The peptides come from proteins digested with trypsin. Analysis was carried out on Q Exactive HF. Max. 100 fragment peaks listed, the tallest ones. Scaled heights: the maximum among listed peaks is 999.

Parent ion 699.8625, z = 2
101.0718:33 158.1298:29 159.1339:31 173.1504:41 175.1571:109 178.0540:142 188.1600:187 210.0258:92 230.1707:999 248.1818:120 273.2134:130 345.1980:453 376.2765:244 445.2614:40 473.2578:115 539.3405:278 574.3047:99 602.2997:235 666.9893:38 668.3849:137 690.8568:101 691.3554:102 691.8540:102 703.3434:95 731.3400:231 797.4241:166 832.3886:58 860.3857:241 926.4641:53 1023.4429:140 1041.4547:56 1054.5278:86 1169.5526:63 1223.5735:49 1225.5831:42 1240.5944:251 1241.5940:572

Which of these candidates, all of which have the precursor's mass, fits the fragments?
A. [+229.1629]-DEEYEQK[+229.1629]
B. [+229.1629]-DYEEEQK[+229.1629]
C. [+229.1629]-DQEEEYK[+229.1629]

Select C ([+229.1629]-DQEEEYK[+229.1629]).

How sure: 0.99
Peak labels: 101.07: Imm-Q; 230.17: intact tag; 345.20: b1; 376.28: y1; 445.26: a2; 473.26: b2; 539.34: y2; 574.30: a3; 602.30: b3; 668.38: y3; 690.86: p-H2O^2; 691.36: p-NH3^2; 691.85: p-NH3^2 13C; 703.34: a4; 731.34: b4; 797.42: y4; 832.39: a5; 860.39: b5; 926.46: y5; 1023.44: b6; 1054.53: y6